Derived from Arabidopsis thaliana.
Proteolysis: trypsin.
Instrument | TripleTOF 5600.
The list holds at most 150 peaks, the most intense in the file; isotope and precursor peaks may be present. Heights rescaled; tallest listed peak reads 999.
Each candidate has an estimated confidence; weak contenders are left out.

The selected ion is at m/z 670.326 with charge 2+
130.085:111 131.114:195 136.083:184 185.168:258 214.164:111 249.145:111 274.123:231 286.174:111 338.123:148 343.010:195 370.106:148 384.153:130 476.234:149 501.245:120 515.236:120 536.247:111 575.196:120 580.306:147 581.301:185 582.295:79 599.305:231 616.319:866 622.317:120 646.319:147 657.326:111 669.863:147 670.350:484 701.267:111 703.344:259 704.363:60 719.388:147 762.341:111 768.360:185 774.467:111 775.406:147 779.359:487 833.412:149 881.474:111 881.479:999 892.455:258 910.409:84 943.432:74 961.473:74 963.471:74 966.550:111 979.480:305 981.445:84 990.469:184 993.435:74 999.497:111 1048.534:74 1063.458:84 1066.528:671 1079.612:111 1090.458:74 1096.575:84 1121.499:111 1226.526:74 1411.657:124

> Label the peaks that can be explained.
y(6)+: 779.359
y(7)+ +L: 892.455
y(8)+ +S: 979.480
y(9)+ +S: 1066.528
y(10)+ +C(cam): 1226.526
b(2)+ +LC(cam): 274.123
y(4)-H2O+: 501.245
y(6)-NH3+: 762.341
y(8)-H2O+: 961.473

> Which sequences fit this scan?
LC(cam)SSLYPTNER
Chance of being right: 99%

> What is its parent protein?
Guanine nucleotide exchange factor SPIKE 1 (SPK1, Q8SAB7), residues 621 to 631 (other genes whose proteins hold it: 3).

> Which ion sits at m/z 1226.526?
The ion observed at m/z 1226.526 is y(10)+. It represents the last 10 residues (CSSLYPTNER), charge 1+.

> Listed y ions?
y6, y7, y8, y9 and y10.

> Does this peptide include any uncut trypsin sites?
The peptide contains none.